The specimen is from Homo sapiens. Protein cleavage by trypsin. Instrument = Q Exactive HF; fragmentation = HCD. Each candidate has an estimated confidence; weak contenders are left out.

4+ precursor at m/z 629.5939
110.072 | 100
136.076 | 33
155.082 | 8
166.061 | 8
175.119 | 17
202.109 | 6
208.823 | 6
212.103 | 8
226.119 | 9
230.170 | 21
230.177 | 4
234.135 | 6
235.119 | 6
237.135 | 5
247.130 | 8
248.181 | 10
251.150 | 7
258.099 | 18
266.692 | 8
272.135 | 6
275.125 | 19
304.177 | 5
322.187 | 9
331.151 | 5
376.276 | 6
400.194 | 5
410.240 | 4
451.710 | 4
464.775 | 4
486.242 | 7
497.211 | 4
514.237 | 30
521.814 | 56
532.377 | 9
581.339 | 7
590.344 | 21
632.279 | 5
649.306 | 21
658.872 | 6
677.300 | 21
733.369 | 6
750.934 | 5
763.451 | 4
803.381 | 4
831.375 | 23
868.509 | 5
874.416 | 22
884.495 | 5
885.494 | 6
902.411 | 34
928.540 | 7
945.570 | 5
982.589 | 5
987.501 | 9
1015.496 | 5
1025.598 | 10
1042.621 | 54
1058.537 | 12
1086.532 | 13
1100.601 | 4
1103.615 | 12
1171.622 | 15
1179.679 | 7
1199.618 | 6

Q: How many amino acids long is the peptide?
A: 20 amino acid residues.

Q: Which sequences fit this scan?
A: RDQNYPGAIAIHHPNVAEK[TMT6plex]R
How sure: high

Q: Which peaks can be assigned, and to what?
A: 110.072 = imm(H), 136.076 = imm(Y), 155.082 = int PG, 175.119 = y1, 212.103 = int PN, 226.119 = int PGA, 230.170 = cleaved tag, 235.119 = int HP, 247.130 = int HH-CO, 251.150 = int IH, 266.692 = y2^2+, 272.135 = b2, 275.125 = int HH, 322.187 = int AIH, 400.194 = b3, 410.240 = int PGAIA, 451.710 = b8^2+, 464.775 = y6-NH3^2+, 486.242 = a4, 497.211 = b4-NH3, 514.237 = b4, 521.814 = y7^2+, 532.377 = y2, 581.339 = y14^3+, 590.344 = y8^2+, 649.306 = a5, 658.872 = y9^2+, 677.300 = b5, 750.934 = y11^2+, 803.381 = a7, 831.375 = b7, 868.509 = int PNVAEK[TMT6plex], 874.416 = a8, 902.411 = b8, 928.540 = y6-NH3, 945.570 = y6, 987.501 = a9, 1015.496 = b9, 1025.598 = y7-NH3, 1042.621 = y7, 1058.537 = a10, 1086.532 = b10, 1171.622 = y19-NH3^2+, 1179.679 = y8, 1199.618 = b11

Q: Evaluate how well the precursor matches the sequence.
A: Calc. m/z 629.5924, error +2.3 ppm.

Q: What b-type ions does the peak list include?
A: b2, b3, b4, b5, b7, b8, b9, b10 and b11.